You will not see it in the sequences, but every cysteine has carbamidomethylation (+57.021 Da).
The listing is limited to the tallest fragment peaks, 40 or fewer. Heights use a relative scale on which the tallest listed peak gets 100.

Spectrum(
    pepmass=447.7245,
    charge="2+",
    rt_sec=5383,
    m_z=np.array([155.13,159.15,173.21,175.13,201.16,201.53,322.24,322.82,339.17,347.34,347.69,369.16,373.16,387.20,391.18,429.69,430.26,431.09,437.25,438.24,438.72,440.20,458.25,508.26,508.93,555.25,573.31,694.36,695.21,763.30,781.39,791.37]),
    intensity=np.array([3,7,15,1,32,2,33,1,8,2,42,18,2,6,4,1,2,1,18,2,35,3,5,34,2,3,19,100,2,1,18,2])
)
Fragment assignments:
175.13,y1 +R
322.24,y2 +F
437.25,y3 +D
508.26,y4 +A
694.36,y5 +W
347.69,y5²⁺
781.39,y6 +S
391.18,y6²⁺
201.16,b2 +LS
387.20,b3 +W
458.25,b4 +A
573.31,b5 +D
369.16,b3-H2O
440.20,b4-H2O
555.25,b5-H2O
173.21,a2
438.72,prec-H2O²⁺
159.15,W immonium
438.24,y3 iso1
695.21,y5 iso1
Best candidate: LSWADFR 99%
Modifications: none
Monoisotopic mass: 893.4396 Da
Mass error: -5.7 ppm
Share of listed intensity explained: 94%
Backbone bonds with an ion: 6 of 6
Measured neutral mass: 893.434 Da
Stretches of unproven order: none

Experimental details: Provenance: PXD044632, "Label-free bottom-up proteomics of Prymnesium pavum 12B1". The sample was taken from Prymnesium parvum. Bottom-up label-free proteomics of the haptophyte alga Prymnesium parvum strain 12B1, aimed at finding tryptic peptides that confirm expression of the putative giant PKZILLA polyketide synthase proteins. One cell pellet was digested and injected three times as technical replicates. The sample: strain: 12B1; material: lyophilized cell pellet; extract: tryptic peptides (urea/SDS lysate). Protease used: trypsin. Spectra were acquired by CID fragmentation; the instrument was Orbitrap Fusion. Expect fragment mass errors of up to 0.5 m/z.